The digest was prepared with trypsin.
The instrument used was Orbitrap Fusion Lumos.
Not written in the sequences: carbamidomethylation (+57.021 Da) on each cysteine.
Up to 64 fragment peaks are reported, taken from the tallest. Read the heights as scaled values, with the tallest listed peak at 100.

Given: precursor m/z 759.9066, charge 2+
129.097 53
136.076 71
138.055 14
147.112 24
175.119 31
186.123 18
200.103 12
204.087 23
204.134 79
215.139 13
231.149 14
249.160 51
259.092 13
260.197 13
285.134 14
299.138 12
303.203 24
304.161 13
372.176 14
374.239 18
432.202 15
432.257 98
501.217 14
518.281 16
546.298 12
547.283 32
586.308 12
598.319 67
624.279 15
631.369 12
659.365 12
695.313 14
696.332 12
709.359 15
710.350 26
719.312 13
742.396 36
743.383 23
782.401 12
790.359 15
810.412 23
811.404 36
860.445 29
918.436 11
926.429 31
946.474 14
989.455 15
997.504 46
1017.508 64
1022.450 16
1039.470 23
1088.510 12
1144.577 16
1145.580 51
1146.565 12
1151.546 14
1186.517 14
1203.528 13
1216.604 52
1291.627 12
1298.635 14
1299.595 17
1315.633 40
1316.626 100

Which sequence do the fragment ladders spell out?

At charge 2+, a precursor m/z of 759.9066 gives a neutral mass of 1517.799 Da.

From the C-terminus, the y series, with water plus one proton (19.018) as its origin:
y1 147.112: +128.094 = K
y2 204.134: +57.022 = G
y3 303.203: +99.069 = V
y4 374.239: +71.036 = A
y 860.445: +486.206 = a stretch that the mass alone does not identify
y 997.504: +137.059 = H
y 1144.577: +147.073 = F
y 1291.627: +147.050 = F
Spacing between the final y ion and MH+: 227.18 = possibly K + V (order not shown)

b ladder from the N-terminus, baseline proton = 1.007:
b 659.365: +658.358 = a stretch that the mass alone does not identify
b 946.474: +287.109 = possibly T + W (order not shown)
b 1017.508: +71.034 = A
b 1145.580: +128.072 = Q
b 1216.604: +71.024 = A
From the last b ion up to MH+ less water: 284.19 = possibly K + R (order not shown)

Putting the steps together: [227.18 Da]FFH[287.109 Da]AQAVGK. This is not a full sequence.

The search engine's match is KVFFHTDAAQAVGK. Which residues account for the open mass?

KV accounts for the 227.18 gap (calc. 227.163).
TDA accounts for the 287.109 gap (calc. 287.112).
Calculated mass 1517.799 Da; observed 1517.799 Da.

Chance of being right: 99%
Fragment annotation:
147.112: y1
186.123: y2-H2O
204.134: y2
303.203: y3
374.239: y4
432.202: internal-FFH
631.369: a5
659.365: b5
742.396: b6-H2O
743.383: b6-NH3
860.445: y9
946.474: b8
997.504: y10
1017.508: b9
1144.577: y11
1145.580: b10
1216.604: b11
1291.627: y12
1298.635: b12-NH3